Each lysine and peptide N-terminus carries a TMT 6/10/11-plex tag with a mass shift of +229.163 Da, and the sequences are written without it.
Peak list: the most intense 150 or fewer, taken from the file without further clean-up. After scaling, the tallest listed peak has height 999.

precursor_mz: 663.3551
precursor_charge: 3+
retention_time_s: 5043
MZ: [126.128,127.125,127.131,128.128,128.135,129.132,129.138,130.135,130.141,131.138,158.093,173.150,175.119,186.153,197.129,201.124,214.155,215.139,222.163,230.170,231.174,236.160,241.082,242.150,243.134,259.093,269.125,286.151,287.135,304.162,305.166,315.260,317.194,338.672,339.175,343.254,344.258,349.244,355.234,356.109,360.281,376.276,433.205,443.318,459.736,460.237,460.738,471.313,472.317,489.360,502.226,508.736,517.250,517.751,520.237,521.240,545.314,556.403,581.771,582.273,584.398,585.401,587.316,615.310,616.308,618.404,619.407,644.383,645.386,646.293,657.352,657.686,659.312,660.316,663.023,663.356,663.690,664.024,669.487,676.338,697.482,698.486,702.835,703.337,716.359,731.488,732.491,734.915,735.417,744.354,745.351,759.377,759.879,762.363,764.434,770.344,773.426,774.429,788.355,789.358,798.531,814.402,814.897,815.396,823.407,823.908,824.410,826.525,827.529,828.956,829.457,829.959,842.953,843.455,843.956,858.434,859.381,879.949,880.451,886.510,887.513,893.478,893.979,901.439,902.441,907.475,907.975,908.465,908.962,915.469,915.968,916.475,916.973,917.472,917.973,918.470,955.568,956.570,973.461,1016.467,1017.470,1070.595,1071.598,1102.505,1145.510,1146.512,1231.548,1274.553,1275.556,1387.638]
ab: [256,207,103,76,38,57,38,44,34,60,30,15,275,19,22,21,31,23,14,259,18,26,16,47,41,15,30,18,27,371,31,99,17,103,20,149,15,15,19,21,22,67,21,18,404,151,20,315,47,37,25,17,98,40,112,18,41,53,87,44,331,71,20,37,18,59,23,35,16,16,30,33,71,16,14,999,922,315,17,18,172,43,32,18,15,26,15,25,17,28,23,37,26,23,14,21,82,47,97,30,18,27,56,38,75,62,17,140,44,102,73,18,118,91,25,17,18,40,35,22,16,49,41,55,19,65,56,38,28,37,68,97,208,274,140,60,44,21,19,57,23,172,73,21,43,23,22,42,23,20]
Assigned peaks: 126.128 reporter | 127.125 reporter | 127.131 reporter | 128.128 reporter | 128.135 reporter | 129.132 reporter | 129.138 reporter | 130.135 reporter | 130.141 reporter | 131.138 reporter | 158.093 y1-NH3 | 175.119 y1 | 214.155 internal QL-CO | 215.139 internal LE-CO | 230.170 tag ion | 231.174 tag ion 13C | 241.082 internal EE-H2O | 242.150 internal QL | 243.134 internal LE | 259.093 internal EE | 286.151 y2-H2O | 287.135 y2-NH3 | 304.162 y2 | 305.166 y2 13C | 315.260 a1 | 338.672 y5(2+) | 339.175 y5(2+) 13C | 343.254 b1 | 344.258 b1 13C | 355.234 internal QLL | 433.205 y3 | 443.318 a2 | 459.736 y7(2+) | 460.237 y7(2+) 13C | 460.738 y7(2+) 13C2 | 471.313 b2 | 472.317 b2 13C | 502.226 y4-H2O | 508.736 y8-NH3(2+) | 517.250 y8(2+) | 517.751 y8(2+) 13C | 520.237 y4 | 521.240 y4 13C | 556.403 a3 | 581.771 y9(2+) | 582.273 y9(2+) 13C | 584.398 b3 | 585.401 b3 13C | 646.293 y10(2+) | 657.352 prec-H2O(3+) | 657.686 prec-H2O(3+) 13C | 659.312 y5-NH3 | 660.316 y5-NH3 13C | 663.356 prec(3+) | 663.690 prec(3+) 13C | 664.024 prec(3+) 13C2 | 669.487 a4 | 676.338 y5 | 697.482 b4 | 698.486 b4 13C | 702.835 y11(2+) | 703.337 y11(2+) 13C | 734.915 b10(2+) | 735.417 b10(2+) 13C | 759.377 y12(2+) | 759.879 y12(2+) 13C | 788.355 y6-NH3 | 789.358 y6-NH3 13C | 798.531 a5 | 814.402 y13-H2O(2+) | 814.897 y13-NH3(2+) | 815.396 y13-NH3(2+) 13C | 823.407 y13(2+) | 823.908 y13(2+) 13C | 824.410 y13(2+) 13C2 | 826.525 b5 | 827.529 b5 13C | 842.953 b12(2+) | 843.455 b12(2+) 13C | 843.956 b12(2+) 13C2 | 901.439 y7-NH3 | 902.441 y7-NH3 13C | 907.475 b13(2+) | 907.975 b13(2+) 13C | 955.568 b6 | 956.570 b6 13C | 1016.467 y8-NH3 | 1017.470 y8-NH3 13C | 1070.595 b7 | 1071.598 b7 13C | 1145.510 y9-NH3 | 1146.512 y9-NH3 13C | 1274.553 y10-NH3 | 1275.556 y10-NH3 13C | 1387.638 y11-NH3
Suggested sequence: IQLLEEDLERSEER
Estimated probability: 99%
Mods: only the fixed ones
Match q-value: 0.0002
Order taken from the database: L8-E9

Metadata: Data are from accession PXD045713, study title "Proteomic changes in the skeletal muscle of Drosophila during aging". Organism: Drosophila melanogaster. Conditions of this sample: run type: fraction series; strain: w1118; material: thorax (skeletal muscle), male; mixed conditions: age 1 week and 8 weeks; fraction: 11. The peptides come from proteins digested with trypsin. The measurements used Orbitrap Fusion as the mass spectrometer and HCD for fragmentation.